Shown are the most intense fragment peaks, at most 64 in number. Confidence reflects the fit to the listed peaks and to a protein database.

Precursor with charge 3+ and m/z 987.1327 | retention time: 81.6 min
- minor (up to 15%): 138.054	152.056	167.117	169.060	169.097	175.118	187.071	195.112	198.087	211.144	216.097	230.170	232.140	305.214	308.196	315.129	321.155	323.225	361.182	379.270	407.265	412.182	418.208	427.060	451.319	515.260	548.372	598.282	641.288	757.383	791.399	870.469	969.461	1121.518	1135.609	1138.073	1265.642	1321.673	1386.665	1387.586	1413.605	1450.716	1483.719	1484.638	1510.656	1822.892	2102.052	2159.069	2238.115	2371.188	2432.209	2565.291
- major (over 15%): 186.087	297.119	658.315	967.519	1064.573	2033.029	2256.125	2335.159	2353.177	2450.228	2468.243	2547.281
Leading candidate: [+42.0106]-GSQPPPPGS[+79.9663]PLSREEGEAPPLVPAEEGR, strong
Calculated mass: 2958.3760 Da
Explained intensity: 76%
Bonds covered: 16 of 27
Source protein: E3 ubiquitin-protein ligase Topors (Topors, Q80Z37)
Residues: 2-29
Protein's organism: Mus musculus
Annotated peaks: 175.12 -> y1, 232.14 -> y2, 361.18 -> y3, 658.32 -> y6, 757.38 -> y7, 870.47 -> y8, 967.52 -> y9, 1064.57 -> y10, 1135.61 -> y11, 1321.67 -> y13, 1450.72 -> y14, 1822.89 -> y17, 2033.03 -> y19, 187.07 -> b2, 315.13 -> b3, 412.18 -> b4, 641.29 -> y6-NH3, 2102.05 -> y20-H3PO4, 2159.07 -> y21-H3PO4, 2256.13 -> y22-H3PO4, 2353.18 -> y23-H3PO4, 2450.23 -> y24-H3PO4, 2547.28 -> y25-H3PO4, 169.06 -> b2-H2O, 297.12 -> b3-H2O, 167.12 -> internal PP-CO, 169.10 -> internal AP, 195.11 -> internal PP, 198.09 -> internal SQ-H2O, 211.14 -> internal PL, 216.10 -> internal SQ, 308.20 -> internal PPL, 407.27 -> internal PPLV

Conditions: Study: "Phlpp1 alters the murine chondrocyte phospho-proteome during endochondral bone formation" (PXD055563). The material is from Mus musculus. Experimental condition: material: chondrocytes; extract: phosphopeptide enriched (Fe-NTA); fraction: 09. The protein sample was treated with trypsin for digestion. Note that the instrument was Orbitrap Fusion Lumos.